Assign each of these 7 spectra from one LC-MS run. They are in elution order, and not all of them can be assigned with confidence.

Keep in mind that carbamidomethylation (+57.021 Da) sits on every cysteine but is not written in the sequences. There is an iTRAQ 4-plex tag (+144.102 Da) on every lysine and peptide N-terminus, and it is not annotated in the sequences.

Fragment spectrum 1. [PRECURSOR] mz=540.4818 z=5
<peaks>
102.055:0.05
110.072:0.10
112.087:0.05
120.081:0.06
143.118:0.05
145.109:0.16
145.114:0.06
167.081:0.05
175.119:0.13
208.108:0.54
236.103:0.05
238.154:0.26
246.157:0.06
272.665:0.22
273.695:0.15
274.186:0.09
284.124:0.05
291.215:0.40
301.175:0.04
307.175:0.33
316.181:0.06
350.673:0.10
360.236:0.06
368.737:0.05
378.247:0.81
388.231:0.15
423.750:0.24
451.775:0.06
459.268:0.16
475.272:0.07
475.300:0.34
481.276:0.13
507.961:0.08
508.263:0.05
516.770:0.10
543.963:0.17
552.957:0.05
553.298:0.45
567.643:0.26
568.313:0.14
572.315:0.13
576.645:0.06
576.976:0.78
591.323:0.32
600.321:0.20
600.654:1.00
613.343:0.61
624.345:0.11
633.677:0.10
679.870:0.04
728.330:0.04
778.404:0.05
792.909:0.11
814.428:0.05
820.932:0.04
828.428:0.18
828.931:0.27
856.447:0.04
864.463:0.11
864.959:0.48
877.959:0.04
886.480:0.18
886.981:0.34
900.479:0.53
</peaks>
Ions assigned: 291.215 is y1 | 378.247 is y2 | 475.300 is y3 | 238.154 is y3^2 | 246.157 is b1 | 388.231 is b3 | 423.750 is b6^2 | 459.268 is b7^2 | 553.298 is b14^3 | 864.959 is b15^2 | 576.976 is b15^3 | 900.479 is b16^2 | 600.654 is b16^3 | 633.677 is b17^3 | 274.186 is y1-NH3 | 272.665 is y4-H3PO4^2 | 316.181 is y5-H3PO4^2 | 877.959 is y17-H3PO4^2 | 820.932 is b14-NH3^2 | 856.447 is b15-NH3^2 | 360.236 is a3 | 284.124 is internal PGE | 102.055 is imm(E) | 112.087 is imm(R-NH3) | 145.109 is tag ion
Ranked matches:
  TAAKGEATAERPGEAAVASS[+79.9663]PSK, 0.95
  TAAKGEATAERPGEAAVAS[+79.9663]SPSK, 0.05

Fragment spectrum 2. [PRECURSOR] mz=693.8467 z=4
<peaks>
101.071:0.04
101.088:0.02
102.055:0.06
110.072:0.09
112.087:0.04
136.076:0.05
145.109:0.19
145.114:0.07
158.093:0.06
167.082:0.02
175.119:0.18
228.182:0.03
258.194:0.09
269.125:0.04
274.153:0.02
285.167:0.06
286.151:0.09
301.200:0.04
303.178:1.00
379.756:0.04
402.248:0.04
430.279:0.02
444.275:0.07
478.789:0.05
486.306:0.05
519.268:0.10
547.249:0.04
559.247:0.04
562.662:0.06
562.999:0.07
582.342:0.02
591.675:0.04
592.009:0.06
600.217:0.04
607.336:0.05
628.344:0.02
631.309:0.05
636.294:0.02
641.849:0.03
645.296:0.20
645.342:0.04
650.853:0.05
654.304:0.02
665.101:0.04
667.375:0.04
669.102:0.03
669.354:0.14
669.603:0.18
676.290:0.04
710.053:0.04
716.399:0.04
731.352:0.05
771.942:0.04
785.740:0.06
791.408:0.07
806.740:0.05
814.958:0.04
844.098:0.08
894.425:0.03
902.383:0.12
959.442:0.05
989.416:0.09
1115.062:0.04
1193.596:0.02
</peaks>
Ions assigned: 175.119 is y1 | 303.178 is y2 | 547.249 is y4 | 676.290 is y5 | 902.383 is y7 | 989.416 is y8 | 631.309 is y9^2 | 258.194 is b1 | 486.306 is b3 | 379.756 is b4^2 | 444.275 is b5^2 | 785.740 is b16^3 | 158.093 is y1-NH3 | 285.167 is y2-H2O | 286.151 is y2-NH3 | 894.425 is y14-H3PO4^2 | 478.789 is b6-H3PO4^2 | 519.268 is b6-NH3^2 | 607.336 is b8-H3PO4^2 | 650.853 is b9-H3PO4^2 | 669.354 is p-H3PO4^4 | 402.248 is internal EK | 600.217 is internal PEEED | 101.071 is imm(Q) | 102.055 is imm(E) | 112.087 is imm(R-NH3) | 145.109 is tag ion | 669.603 is p-H3PO4^4 M+1
Ranked matches:
  LVEKES[+79.9663]QESLKSPEEEDQR, 0.98

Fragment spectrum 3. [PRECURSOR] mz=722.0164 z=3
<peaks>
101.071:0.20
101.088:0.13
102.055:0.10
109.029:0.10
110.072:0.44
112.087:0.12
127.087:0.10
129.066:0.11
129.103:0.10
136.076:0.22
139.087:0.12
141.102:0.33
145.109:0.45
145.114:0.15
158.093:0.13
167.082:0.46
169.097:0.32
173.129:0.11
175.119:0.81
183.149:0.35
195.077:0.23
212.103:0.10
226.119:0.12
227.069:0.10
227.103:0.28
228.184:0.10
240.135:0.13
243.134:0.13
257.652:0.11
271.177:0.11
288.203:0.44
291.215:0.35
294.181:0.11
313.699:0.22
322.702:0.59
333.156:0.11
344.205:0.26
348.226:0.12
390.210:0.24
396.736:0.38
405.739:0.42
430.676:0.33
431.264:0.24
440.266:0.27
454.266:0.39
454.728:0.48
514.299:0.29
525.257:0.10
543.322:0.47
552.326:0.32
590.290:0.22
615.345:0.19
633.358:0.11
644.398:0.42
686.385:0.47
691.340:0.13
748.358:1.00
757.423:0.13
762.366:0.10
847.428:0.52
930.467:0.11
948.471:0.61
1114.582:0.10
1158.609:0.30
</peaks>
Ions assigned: 175.119 is y1 | 390.210 is y3 | 590.290 is y5 | 691.340 is y6 | 748.358 is y7 | 847.428 is y8 | 948.471 is y9 | 1158.609 is y11 | 158.093 is y1-NH3 | 930.467 is y9-H2O | 644.398 is b4-H3PO4 | 322.702 is b4-H3PO4^2 | 454.728 is b6-H3PO4^2 | 101.071 is imm(Q) | 102.055 is imm(E) | 112.087 is imm(R-NH3) | 145.109 is tag ion
Ranked matches:
  KASS[+79.9663]PS[+79.9663]PLTVGTAESQR, 0.90
  KAS[+79.9663]SPS[+79.9663]PLTVGTAESQR, 0.10

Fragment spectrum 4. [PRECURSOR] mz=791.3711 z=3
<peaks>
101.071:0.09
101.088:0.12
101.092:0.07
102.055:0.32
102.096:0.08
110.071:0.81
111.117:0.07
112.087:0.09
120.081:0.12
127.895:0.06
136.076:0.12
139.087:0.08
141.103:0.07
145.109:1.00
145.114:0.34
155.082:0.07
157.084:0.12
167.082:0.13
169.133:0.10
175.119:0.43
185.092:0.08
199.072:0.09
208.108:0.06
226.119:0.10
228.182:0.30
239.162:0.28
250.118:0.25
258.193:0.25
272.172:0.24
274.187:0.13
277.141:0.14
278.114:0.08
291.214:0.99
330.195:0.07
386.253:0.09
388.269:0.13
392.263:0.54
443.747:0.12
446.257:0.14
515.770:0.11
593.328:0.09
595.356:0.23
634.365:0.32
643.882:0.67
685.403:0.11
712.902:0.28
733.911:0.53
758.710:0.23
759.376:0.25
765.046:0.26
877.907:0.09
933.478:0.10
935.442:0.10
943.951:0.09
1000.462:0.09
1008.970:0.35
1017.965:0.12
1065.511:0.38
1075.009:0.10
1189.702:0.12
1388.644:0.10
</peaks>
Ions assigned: 291.214 is y1 | 392.263 is y2 | 634.365 is y4 | 258.193 is b1 | 446.257 is b3 | 593.328 is b4 | 443.747 is b6^2 | 274.187 is y1-NH3 | 1388.644 is y12-H3PO4 | 1008.970 is y17-H3PO4^2 | 877.907 is b15-H3PO4^2 | 758.710 is p-H3PO4^3 | 101.071 is imm(Q) | 102.055 is imm(E) | 110.071 is imm(H) | 112.087 is imm(R-NH3) | 120.081 is imm(F) | 145.109 is tag ion
Ranked matches:
  IMGFHRPGS[+79.9663]GSEEENQTK, 0.50
  IMGFHRPGSGS[+79.9663]EEENQTK, 0.40

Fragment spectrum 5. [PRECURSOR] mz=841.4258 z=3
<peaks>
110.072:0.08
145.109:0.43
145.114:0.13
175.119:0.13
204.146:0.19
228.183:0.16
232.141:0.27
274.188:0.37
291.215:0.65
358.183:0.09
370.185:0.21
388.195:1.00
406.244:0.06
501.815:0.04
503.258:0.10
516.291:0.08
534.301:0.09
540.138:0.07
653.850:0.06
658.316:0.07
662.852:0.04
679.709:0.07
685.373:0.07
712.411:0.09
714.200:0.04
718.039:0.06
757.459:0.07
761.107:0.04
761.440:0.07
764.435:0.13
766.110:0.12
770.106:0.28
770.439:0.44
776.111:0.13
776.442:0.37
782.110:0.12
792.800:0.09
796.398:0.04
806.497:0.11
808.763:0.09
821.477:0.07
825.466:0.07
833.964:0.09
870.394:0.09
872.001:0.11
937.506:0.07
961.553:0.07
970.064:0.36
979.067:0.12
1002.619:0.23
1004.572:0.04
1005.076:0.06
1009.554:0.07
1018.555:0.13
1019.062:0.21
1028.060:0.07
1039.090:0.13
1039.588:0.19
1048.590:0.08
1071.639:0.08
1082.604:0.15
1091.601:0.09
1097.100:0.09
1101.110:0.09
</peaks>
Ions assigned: 291.215 is y1 | 406.244 is y2 | 534.301 is y3 | 806.497 is y4 | 1002.619 is y6 | 501.815 is y6^2 | 1019.062 is y15^2 | 679.709 is y15^3 | 232.141 is b1 | 274.188 is y1-NH3 | 516.291 is y3-H2O | 1071.639 is y7-H3PO4 | 821.477 is y12-H3PO4^2 | 872.001 is y13-H3PO4^2 | 970.064 is y15-H3PO4^2 | 388.195 is b3-H3PO4 | 685.373 is b6-H3PO4 | 204.146 is a1 | 808.763 is p-H3PO4^3 | 712.411 is internal PVKQD | 145.109 is tag ion
Ranked matches:
  SSS[+79.9663]PVTELTARS[+79.9663]PVKQDK, 0.90

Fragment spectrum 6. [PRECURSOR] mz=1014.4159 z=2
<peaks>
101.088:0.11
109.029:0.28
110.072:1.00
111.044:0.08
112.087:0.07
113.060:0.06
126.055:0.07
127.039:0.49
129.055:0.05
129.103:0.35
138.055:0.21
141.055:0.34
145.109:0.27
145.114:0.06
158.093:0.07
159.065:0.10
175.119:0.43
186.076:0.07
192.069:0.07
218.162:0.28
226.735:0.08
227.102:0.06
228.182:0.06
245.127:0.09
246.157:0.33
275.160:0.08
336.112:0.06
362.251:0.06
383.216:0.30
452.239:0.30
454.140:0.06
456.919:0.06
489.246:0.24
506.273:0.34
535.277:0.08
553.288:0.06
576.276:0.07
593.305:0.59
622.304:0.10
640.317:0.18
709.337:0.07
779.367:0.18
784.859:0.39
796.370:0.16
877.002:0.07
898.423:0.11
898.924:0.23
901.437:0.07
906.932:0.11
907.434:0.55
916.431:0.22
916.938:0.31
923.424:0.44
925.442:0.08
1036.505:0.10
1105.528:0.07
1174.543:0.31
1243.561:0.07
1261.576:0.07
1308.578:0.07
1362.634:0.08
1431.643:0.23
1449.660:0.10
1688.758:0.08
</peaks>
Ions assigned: 175.119 is y1 | 506.273 is y4 | 593.305 is y5 | 779.367 is y7 | 923.424 is y9 | 1036.505 is y10 | 246.157 is b1 | 383.216 is b2 | 158.093 is y1-NH3 | 245.127 is y2-NH3 | 489.246 is y4-NH3 | 576.276 is y5-NH3 | 1105.528 is y11-H3PO4 | 452.239 is b3-H3PO4 | 553.288 is b4-H3PO4 | 640.317 is b5-H3PO4 | 218.162 is a1 | 110.072 is imm(H) | 112.087 is imm(R-NH3) | 145.109 is tag ion
Ranked matches:
  THS[+79.9663]TSSS[+79.9663]IGSGESPFSR, 0.45
  THSTSS[+79.9663]S[+79.9663]IGSGESPFSR, 0.15
  THSTS[+79.9663]SS[+79.9663]IGSGESPFSR, 0.15
  THST[+79.9663]SSS[+79.9663]IGSGESPFSR, 0.10

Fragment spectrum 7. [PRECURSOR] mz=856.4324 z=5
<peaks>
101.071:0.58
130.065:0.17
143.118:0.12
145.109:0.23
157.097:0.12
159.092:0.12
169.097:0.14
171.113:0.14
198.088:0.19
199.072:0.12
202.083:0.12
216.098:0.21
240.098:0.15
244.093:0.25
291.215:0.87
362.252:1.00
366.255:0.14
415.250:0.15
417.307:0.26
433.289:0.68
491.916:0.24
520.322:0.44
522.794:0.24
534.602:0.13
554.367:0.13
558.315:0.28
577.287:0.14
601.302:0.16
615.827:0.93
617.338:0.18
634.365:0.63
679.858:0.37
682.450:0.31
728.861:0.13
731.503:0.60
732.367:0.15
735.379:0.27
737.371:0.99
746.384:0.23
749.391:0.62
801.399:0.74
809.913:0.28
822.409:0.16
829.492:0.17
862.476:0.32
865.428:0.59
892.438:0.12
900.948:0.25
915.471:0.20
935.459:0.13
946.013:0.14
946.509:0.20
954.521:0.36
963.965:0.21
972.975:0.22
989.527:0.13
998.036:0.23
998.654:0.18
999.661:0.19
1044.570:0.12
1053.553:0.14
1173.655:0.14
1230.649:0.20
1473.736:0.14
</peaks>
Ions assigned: 291.215 is y1 | 362.252 is y2 | 433.289 is y3 | 520.322 is y4 | 634.365 is y5 | 749.391 is y6 | 862.476 is y7 | 1173.655 is y10 | 554.367 is b2 | 829.492 is b4 | 415.250 is b4^2 | 522.794 is b6^2 | 558.315 is b7^2 | 1230.649 is b8 | 615.827 is b8^2 | 679.858 is b9^2 | 1473.736 is b10 | 737.371 is b10^2 | 491.916 is b10^3 | 801.399 is b11^2 | 534.602 is b11^3 | 865.428 is b12^2 | 577.287 is b12^3 | 900.948 is b13^2 | 972.975 is b15^2 | 617.338 is y5-NH3 | 732.367 is y6-NH3 | 954.521 is y17-H3PO4^2 | 998.036 is y18-H3PO4^2 | 728.861 is b10-NH3^2 | 892.438 is b13-NH3^2 | 935.459 is b14-H2O^2 | 963.965 is b15-H2O^2 | 143.118 is internal GL-CO | 171.113 is internal GL | 198.088 is internal QS-H2O | 202.083 is internal NS | 216.098 is internal QS | 244.093 is internal DQ | 101.071 is imm(Q) | 145.109 is tag ion
Ranked matches:
  HKFQSQADQDQQASGLQSPPSRDLS[+79.9663]PTLLDNSAAK, 0.65
  HKFQSQADQDQQASGLQSPPS[+79.9663]RDLSPTLLDNSAAK, 0.15
  HKFQSQADQDQQASGLQS[+79.9663]PPSRDLSPTLLDNSAAK, 0.10

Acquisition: The sample under study is from Mus musculus. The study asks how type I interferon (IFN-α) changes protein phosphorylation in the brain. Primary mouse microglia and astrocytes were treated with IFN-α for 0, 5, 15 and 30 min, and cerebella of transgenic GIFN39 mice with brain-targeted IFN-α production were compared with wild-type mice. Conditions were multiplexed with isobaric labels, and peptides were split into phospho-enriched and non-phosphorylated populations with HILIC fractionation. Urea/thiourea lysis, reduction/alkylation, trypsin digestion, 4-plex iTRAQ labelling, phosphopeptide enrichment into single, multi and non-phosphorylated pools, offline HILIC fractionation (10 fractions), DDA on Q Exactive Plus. Sample conditions: material: primary astrocytes; extract: singly phosphorylated peptides; fraction: 2. Protease: trypsin.